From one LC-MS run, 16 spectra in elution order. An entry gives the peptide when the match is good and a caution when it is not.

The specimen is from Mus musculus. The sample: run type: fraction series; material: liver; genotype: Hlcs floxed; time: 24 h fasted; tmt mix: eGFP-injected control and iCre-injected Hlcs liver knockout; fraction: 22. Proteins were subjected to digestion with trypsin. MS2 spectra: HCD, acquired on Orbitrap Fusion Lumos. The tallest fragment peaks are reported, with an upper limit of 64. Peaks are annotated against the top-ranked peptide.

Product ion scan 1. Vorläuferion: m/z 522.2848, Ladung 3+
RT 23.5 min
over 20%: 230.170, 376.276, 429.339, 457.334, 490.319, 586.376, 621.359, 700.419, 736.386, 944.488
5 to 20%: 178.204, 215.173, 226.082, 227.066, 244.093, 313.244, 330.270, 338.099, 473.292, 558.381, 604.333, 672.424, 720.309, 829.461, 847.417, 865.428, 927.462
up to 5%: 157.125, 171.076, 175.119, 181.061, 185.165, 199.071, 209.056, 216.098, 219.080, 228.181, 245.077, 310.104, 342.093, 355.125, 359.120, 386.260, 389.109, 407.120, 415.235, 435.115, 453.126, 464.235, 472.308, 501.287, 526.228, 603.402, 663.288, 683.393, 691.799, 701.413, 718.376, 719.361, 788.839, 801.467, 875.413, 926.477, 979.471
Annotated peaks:
376.276: y1
490.319: y2
621.359: y3
736.386: y4
865.428: y5
979.471: y6
457.334: b2
586.376: b3
700.419: b4
829.461: b5
415.235: b5++
944.488: b6
472.308: y2-H2O
473.292: y2-NH3
604.333: y3-NH3
718.376: y4-H2O
719.361: y4-NH3
847.417: y5-H2O
683.393: b4-NH3
926.477: b6-H2O
927.462: b6-NH3
464.235: b6-NH3++
330.270: a1
429.339: a2
558.381: a3
672.424: a4
801.467: a5
216.098: internal EN-CO
226.082: internal EN-H2O
227.066: internal ED-H2O
244.093: internal EN
245.077: internal ED
359.120: internal NED
230.170: cleaved tag
Proposed peptide: [+229.1629]-KVENEDMNK[+229.1629] (prob. 80%) or K[+229.1629]VENEDMNK[+229.1629] (prob. 15%)

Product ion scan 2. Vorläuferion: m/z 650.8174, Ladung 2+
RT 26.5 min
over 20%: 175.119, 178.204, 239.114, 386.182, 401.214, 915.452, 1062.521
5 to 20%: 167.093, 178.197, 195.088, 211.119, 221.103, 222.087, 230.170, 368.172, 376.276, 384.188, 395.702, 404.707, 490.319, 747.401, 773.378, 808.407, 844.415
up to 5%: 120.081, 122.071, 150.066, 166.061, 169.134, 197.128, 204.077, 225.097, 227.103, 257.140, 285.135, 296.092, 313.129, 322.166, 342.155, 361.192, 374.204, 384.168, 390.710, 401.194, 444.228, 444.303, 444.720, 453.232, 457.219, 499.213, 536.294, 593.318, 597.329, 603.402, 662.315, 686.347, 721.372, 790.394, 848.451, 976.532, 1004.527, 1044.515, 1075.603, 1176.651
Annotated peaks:
175.119: y1
401.214: y3
686.347: y6
773.378: y7
844.415: y8
915.452: y9
1062.521: y10
239.114: b2
386.182: b3
457.219: b4
384.188: y3-NH3
499.213: y4-NH3
1044.515: y10-H2O
221.103: b2-H2O
368.172: b3-H2O
211.119: a2
227.103: internal PE
257.140: internal HF-CO
285.135: internal HF
120.081: Imm-F
Proposed peptide: THFAASVADPER (prob. 99%)

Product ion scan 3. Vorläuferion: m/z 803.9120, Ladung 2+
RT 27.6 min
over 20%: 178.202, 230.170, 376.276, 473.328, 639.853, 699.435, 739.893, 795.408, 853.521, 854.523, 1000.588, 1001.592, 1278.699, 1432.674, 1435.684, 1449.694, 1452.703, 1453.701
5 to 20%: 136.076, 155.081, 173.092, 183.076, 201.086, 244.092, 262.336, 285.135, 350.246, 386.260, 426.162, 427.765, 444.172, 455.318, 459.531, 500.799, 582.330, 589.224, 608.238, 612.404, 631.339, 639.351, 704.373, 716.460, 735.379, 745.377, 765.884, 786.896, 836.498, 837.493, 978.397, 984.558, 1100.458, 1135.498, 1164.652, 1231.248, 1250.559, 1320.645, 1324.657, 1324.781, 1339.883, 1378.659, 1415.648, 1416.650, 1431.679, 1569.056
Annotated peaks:
376.276: y1
473.328: y2
716.460: y4
853.521: y5
1000.588: y6
500.799: y6++
582.330: y7++
639.351: y8++
201.086: b2
444.172: b4
978.397: b8
455.318: y2-H2O
612.404: y3-NH3
699.435: y4-NH3
836.498: y5-NH3
183.076: b2-H2O
426.162: b4-H2O
589.224: b5-H2O
173.092: a2
136.076: Imm-Y
230.170: cleaved tag
Proposed peptide: EAENYFHSRPK[+229.1629] (prob. 99%)

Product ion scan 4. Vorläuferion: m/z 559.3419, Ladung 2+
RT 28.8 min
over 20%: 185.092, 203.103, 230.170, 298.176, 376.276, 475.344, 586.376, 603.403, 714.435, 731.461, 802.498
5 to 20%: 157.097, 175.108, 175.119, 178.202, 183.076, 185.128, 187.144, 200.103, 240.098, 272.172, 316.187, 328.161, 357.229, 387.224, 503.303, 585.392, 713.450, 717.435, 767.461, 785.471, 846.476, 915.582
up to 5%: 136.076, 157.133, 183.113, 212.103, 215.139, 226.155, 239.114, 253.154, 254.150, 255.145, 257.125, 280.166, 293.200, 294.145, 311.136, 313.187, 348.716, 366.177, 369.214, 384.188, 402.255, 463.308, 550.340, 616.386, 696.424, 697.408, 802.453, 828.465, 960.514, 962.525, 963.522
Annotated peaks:
376.276: y1
475.344: y2
603.403: y3
731.461: y4
802.498: y5
915.582: y6
203.103: b2
316.187: b3
387.224: b4
585.392: y3-H2O
586.376: y3-NH3
713.450: y4-H2O
714.435: y4-NH3
785.471: y5-NH3
185.092: b2-H2O
298.176: b3-H2O
369.214: b4-H2O
175.108: a2
550.340: precursor-H2O++
157.133: internal IA-CO
185.128: internal IA
187.144: internal TI-CO
200.103: internal AQ
215.139: internal TI
257.125: internal QQ
313.187: internal IAQ
328.161: internal AQQ
230.170: cleaved tag
Proposed peptide: TTIAQQVK[+229.1629] (prob. 99%)

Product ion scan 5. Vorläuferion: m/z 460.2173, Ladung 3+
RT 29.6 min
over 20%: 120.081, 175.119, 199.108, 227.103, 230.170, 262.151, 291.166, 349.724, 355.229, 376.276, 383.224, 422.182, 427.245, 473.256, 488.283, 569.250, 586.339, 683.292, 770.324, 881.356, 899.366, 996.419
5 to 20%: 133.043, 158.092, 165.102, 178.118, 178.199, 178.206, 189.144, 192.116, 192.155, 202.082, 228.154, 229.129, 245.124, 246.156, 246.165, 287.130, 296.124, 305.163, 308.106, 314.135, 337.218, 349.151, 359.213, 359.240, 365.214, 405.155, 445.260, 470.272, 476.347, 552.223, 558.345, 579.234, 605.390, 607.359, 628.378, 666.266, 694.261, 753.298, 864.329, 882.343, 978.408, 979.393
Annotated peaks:
175.119: y1
262.151: y2
422.182: y3
569.250: y4
683.292: y5
770.324: y6
899.366: y7
996.419: y8
383.224: b1
192.116: b1++
305.163: b3++
158.092: y1-NH3
245.124: y2-NH3
405.155: y3-NH3
552.223: y4-NH3
666.266: y5-NH3
753.298: y6-NH3
881.356: y7-H2O
882.343: y7-NH3
978.408: y8-H2O
979.393: y8-NH3
355.229: a1
199.108: internal PE-CO
202.082: internal SN
227.103: internal PE
296.124: internal PES-H2O
308.106: internal FC[+57.0215]
314.135: internal PES
349.151: internal SNF
120.081: Imm-F
133.043: Imm-C(cam)
230.170: cleaved tag
Proposed peptide: [+229.1629]-H[+15.9949]PESNFC[+57.0215]SR (prob. 90%)

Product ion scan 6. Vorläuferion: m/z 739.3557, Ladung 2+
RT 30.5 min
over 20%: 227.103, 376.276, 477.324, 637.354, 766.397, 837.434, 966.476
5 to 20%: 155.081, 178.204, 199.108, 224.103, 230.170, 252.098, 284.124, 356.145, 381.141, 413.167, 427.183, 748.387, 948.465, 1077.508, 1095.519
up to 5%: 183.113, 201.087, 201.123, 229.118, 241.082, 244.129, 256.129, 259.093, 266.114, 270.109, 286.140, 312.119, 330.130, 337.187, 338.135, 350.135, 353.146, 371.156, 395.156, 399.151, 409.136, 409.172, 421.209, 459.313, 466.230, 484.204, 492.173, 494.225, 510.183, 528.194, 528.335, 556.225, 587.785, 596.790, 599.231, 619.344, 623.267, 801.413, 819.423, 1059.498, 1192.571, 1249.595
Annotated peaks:
376.276: y1
477.324: y2
637.354: y3
766.397: y4
837.434: y5
966.476: y6
1095.519: y7
1192.571: y8
596.790: y8++
1249.595: y9
229.118: b2
286.140: b3
459.313: y2-H2O
619.344: y3-H2O
748.387: y4-H2O
819.423: y5-H2O
948.465: y6-H2O
1077.508: y7-H2O
587.785: y8-H2O++
494.225: b5-H2O
623.267: b6-H2O
201.123: a2
155.081: internal GP
199.108: internal PE-CO
201.087: internal EA
227.103: internal PE
241.082: internal EE-H2O
259.093: internal EE
266.114: internal GPE-H2O
270.109: internal DGP
284.124: internal GPE
312.119: internal EEA-H2O
330.130: internal EEA
338.135: internal PEE-H2O
356.145: internal PEE
399.151: internal DGPE
413.167: internal GPEE
427.183: internal PEEA
556.225: internal PEEAE
230.170: cleaved tag
Proposed peptide: LDGPEEAEC[+57.0215]TK[+229.1629] (prob. 99%)

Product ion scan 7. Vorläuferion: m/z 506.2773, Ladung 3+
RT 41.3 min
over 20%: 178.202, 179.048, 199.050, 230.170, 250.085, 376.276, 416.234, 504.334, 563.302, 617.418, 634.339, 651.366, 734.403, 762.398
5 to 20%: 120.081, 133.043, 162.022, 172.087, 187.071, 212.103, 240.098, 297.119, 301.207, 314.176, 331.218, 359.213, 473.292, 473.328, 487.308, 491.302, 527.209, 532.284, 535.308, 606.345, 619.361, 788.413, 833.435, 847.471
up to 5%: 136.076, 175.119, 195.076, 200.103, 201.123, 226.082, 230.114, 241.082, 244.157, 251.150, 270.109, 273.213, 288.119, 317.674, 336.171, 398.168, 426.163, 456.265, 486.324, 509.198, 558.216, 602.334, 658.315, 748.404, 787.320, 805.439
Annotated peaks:
376.276: y1
504.334: y2
617.418: y3
787.320: b7
486.324: y2-H2O
487.308: y2-NH3
244.157: y2-NH3++
240.098: b2-H2O
241.082: b2-NH3
297.119: b3-H2O
426.163: b4-H2O
527.209: b5-H2O
230.114: a2
230.170: cleaved tag
Proposed peptide: EQGETQNILQK[+229.1629] (prob. 90%)

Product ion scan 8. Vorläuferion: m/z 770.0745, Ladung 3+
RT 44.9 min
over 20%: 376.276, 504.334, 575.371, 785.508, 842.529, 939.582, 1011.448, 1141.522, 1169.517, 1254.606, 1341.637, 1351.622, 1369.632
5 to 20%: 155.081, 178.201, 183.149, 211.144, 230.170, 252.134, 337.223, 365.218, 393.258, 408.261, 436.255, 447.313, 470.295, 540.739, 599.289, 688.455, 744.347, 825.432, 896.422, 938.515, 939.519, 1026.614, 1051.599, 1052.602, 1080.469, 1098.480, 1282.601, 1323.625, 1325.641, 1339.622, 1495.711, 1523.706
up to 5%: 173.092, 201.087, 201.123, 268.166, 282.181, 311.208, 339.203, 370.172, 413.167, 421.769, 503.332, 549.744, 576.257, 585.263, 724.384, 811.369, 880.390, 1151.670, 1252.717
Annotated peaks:
376.276: y1
447.313: y2
504.334: y3
575.371: y4
688.455: y5
785.508: y6
393.258: y6++
842.529: y7
421.769: y7++
939.582: y8
470.295: y8++
1026.614: y9
201.087: b2
599.289: b5
896.422: b8
1011.448: b9
1098.480: b10
549.744: b10++
1169.517: b11
585.263: b11++
1282.601: b12
1369.632: b13
1523.706: b15
1080.469: b10-H2O
540.739: b10-H2O++
576.257: b11-H2O++
1351.622: b13-H2O
173.092: a2
1141.522: a11
1254.606: a12
1341.637: a13
1495.711: a15
155.081: internal PG
183.149: internal PL-CO
201.123: internal LS
211.144: internal PL
252.134: internal PGP
268.166: internal GPL
282.181: internal PLA
339.203: internal GPLA
365.218: internal PGPL
413.167: internal PAED
436.255: internal PGPLA
230.170: cleaved tag
Proposed peptide: AENQRPAEDSALSPGPLAGAK[+229.1629] (prob. 99%)

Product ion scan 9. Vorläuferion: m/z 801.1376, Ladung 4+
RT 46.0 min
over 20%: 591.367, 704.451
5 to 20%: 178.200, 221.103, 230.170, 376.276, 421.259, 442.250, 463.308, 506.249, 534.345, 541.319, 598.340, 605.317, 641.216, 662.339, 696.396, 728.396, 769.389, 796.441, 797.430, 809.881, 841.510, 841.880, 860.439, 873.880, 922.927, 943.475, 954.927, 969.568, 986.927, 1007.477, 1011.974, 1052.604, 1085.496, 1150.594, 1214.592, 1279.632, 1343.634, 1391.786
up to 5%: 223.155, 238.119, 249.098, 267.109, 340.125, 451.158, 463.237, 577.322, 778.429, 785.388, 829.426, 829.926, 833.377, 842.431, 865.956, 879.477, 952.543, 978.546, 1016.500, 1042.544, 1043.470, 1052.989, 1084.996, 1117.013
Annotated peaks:
376.276: y1
463.308: y2
534.345: y3
591.367: y4
704.451: y5
841.510: y6
421.259: y6++
969.568: y7
506.249: b2
605.317: b3
662.339: b4
860.439: b6
223.155: y2-H2O++
952.543: y7-NH3
598.340: y9-H2O++
442.250: b2-CH4SO
541.319: b3-CH4SO
796.441: b6-CH4SO
842.431: b6-H2O
577.322: a3
249.098: internal EH-H2O
267.109: internal EH
340.125: internal HSD
230.170: cleaved tag
Proposed peptide: [+229.1629]-M[+15.9949]EVGPTM[+31.9898]VGDEHSDPELMQHLGASK[+229.1629] (prob. 85%)

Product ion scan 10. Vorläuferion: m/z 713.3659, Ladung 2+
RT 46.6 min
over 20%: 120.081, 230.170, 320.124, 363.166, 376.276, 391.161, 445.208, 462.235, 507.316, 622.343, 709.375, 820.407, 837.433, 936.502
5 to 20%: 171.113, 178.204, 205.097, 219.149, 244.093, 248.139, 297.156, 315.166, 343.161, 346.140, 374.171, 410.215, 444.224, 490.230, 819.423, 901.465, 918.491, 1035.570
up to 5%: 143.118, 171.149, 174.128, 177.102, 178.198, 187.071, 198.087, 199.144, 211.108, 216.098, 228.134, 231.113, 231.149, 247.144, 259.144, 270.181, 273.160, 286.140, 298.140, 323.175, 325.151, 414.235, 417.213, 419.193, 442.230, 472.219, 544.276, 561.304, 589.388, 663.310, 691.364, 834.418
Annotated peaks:
376.276: y1
507.316: y2
622.343: y3
709.375: y4
837.433: y5
936.502: y6
1035.570: y7
205.097: b2
320.124: b3
391.161: b4
490.230: b5
691.364: y4-H2O
819.423: y5-H2O
820.407: y5-NH3
410.215: y5-H2O++
918.491: y6-H2O
472.219: b5-H2O
177.102: a2
363.166: a4
462.235: a5
143.118: internal AV-CO
171.113: internal AV
171.149: internal VV-CO
187.071: internal DA
198.087: internal QS-H2O
199.144: internal VV
216.098: internal QS
228.134: internal VQ
244.093: internal GDA
270.181: internal AVV
286.140: internal DAV
297.156: internal VQS-H2O
315.166: internal VQS
343.161: internal GDAV
414.235: internal VVQS
120.081: Imm-F
230.170: cleaved tag
Proposed peptide: FGDAVVQSDMK[+229.1629] (prob. 99%)

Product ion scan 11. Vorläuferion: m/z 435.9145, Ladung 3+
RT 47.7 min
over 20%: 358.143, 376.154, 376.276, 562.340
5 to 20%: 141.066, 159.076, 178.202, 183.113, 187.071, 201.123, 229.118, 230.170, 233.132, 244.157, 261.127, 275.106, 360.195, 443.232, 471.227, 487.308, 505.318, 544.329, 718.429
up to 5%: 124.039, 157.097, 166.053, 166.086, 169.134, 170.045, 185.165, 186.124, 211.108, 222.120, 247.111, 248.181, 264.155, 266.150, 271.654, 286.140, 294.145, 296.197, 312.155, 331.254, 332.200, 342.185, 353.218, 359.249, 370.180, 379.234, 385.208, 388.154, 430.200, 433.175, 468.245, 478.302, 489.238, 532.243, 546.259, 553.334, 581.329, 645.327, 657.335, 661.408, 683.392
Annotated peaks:
376.276: y1
505.318: y2
562.340: y3
661.408: y4
718.429: y5
229.118: b2
376.154: b3
489.238: b4
645.327: b6
359.249: y1-NH3
487.308: y2-H2O
244.157: y2-H2O++
544.329: y3-H2O
211.108: b2-H2O
312.155: b3-CH4SO
358.143: b3-H2O
471.227: b4-H2O
581.329: b6-CH4SO
201.123: a2
157.097: internal VG
159.076: internal GE-CO
187.071: internal GE
233.132: internal M[+15.9949]I-CO
247.111: internal VM[+15.9949]
261.127: internal M[+15.9949]I
286.140: internal VGE
360.195: internal VM[+15.9949]I
230.170: cleaved tag
Proposed peptide: EVM[+15.9949]IVGVGEK[+229.1629] (prob. 99%)

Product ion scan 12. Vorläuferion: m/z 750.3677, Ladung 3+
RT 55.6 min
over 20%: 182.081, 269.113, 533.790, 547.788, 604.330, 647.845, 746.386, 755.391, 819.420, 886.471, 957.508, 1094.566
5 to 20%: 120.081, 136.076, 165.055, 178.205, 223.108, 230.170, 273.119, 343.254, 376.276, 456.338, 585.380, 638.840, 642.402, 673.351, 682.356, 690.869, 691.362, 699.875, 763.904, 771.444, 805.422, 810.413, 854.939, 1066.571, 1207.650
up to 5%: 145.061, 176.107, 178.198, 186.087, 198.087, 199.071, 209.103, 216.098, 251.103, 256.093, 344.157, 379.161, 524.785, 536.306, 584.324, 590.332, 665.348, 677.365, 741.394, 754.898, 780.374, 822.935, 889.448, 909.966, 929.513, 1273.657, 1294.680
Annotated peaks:
182.081: y1
269.113: y2
343.254: b1
456.338: b2
585.380: b3
642.402: b4
771.444: b5
886.471: b6
957.508: b7
1094.566: b8
547.788: b8++
1207.650: b9
604.330: b9++
1294.680: b10
647.845: b10++
691.362: b11++
755.391: b12++
819.420: b13++
854.939: b14++
251.103: y2-H2O
379.161: y3-H2O
638.840: b10-H2O++
682.356: b11-H2O++
746.386: b12-H2O++
810.413: b13-H2O++
889.448: b15-H2O++
929.513: a7
1066.571: a8
145.061: internal SG
186.087: internal GQ
198.087: internal SQ-H2O
209.103: internal AH
216.098: internal SQ
273.119: internal SGQ
344.157: internal SQQ
136.076: Imm-Y
230.170: cleaved tag
Proposed peptide: [+229.1629]-LLEGEDAHLSSQQASGQSY (prob. 99%)

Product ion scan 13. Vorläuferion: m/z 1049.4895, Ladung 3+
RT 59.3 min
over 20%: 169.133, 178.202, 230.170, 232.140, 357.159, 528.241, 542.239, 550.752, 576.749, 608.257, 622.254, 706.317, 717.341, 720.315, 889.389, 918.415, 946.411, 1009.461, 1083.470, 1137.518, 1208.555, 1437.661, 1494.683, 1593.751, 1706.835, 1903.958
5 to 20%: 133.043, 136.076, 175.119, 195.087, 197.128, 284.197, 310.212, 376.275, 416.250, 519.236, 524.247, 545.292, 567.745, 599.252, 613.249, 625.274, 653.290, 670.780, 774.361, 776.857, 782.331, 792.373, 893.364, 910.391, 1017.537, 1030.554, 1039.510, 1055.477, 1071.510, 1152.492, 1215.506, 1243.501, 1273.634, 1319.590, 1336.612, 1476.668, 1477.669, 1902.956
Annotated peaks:
175.119: y1
232.140: y2
524.247: y4
653.290: y5
782.331: y6
910.391: y7
1009.461: y8
1137.518: y9
1208.555: y10
1336.612: y11
1437.661: y12
1494.683: y13
1593.751: y14
1706.835: y15
1902.956: y17
416.250: b1
545.292: b2
717.341: b4
774.361: b5
889.389: b6
946.411: b7
1083.470: b8
542.239: b8++
1243.501: b9
622.254: b9++
670.780: b10++
720.315: b11++
776.857: b12++
893.364: y7-NH3
1319.590: y11-NH3
1476.668: y13-H2O
1477.669: y13-NH3
613.249: b9-H2O++
918.415: a7
1055.477: a8
1215.506: a9
169.133: internal PV-CO
195.087: internal GH
197.128: internal PV
310.212: internal PVL
357.159: internal C[+57.0215]PV
133.043: Imm-C(cam)
136.076: Imm-Y
230.170: cleaved tag
1903.958: y17 isotope
Proposed peptide: [+229.1629]-WEGDGN[+0.9840]GHC[+57.0215]PVLVGTQAQVQEEYEGR with an M+1 precursor (prob. 90%)

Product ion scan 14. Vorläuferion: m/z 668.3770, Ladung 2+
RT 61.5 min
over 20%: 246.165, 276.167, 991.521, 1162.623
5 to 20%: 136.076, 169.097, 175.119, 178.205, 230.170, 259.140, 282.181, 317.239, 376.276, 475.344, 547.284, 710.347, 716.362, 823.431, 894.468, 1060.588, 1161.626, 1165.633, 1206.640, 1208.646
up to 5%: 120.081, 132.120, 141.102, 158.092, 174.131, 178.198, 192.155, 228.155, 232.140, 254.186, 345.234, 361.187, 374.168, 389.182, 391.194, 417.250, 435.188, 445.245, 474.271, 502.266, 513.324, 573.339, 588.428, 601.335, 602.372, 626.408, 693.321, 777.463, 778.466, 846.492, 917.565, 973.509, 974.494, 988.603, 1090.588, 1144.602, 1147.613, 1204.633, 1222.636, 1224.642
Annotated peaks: no assignments
Proposed peptide: not identified

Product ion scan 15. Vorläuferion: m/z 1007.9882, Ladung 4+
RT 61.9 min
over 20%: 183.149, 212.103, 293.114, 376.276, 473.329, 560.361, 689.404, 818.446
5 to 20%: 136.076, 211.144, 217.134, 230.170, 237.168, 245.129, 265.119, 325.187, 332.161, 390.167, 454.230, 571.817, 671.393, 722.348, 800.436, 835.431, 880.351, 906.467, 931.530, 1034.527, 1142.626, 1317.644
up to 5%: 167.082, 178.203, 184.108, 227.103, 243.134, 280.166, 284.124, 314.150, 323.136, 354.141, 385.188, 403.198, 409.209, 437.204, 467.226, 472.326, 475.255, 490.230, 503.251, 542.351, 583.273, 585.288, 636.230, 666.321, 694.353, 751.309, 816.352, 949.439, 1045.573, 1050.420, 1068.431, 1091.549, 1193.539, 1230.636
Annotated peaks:
376.276: y1
473.329: y2
237.168: y2++
560.361: y3
689.404: y4
818.446: y5
931.530: y6
1045.573: y7
1142.626: y8
571.817: y8++
293.114: b2
390.167: b3
503.251: b4
542.351: y3-H2O
671.393: y4-H2O
800.436: y5-H2O
265.119: a2
475.255: a4
183.149: internal PI-CO
184.108: internal PN-CO
211.144: internal PI
212.103: internal PN
217.134: internal PF-CO
227.103: internal EP
243.134: internal LE
245.129: internal PF
284.124: internal GPE
314.150: internal PFS-H2O
325.187: internal PNL
332.161: internal PFS
354.141: internal TDH
403.198: internal PFSA
454.230: internal EPNL
467.226: internal ITDH
490.230: internal PFSAS
583.273: internal PNLEE
585.288: internal PTGITD
136.076: Imm-Y
230.170: cleaved tag
Proposed peptide: YEPIPFSASM[+15.9949]NESTPTGITDHIAQGPEPNLEESPK[+229.1629] (prob. 75%)

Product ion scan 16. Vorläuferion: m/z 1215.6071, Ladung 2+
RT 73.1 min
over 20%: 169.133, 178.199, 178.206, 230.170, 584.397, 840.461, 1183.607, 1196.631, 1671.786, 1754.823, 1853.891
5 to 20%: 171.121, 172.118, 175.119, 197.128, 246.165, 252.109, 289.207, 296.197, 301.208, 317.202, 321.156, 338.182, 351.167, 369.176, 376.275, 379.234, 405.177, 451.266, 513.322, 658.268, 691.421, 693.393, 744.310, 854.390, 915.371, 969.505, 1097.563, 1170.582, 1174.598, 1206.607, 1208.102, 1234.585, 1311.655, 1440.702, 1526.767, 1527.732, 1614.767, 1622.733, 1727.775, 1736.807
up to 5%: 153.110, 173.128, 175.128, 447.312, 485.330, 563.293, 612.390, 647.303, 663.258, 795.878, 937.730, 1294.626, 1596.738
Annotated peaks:
175.119: y1
338.182: y2
451.266: y3
693.393: y5
840.461: y6
969.505: y7
1097.563: y8
1196.631: y9
1311.655: y10
1440.702: y11
1527.732: y12
1614.767: y13
1671.786: y14
301.208: b1
513.322: b3
612.390: b4
1234.585: b10
321.156: y2-NH3
1294.626: y10-NH3
1754.823: y15-CH4SO
1853.891: y16-CH4SO
1170.582: b10-CH4SO
485.330: a3
584.397: a4
1183.607: precursor-CH4SO++
1206.607: precursor-H2O++
405.177: internal QEF
230.170: cleaved tag
Proposed peptide: [+229.1629]-AP[+15.9949]VVM[+15.9949]GSSEDVQEFLEIYR (prob. 70%)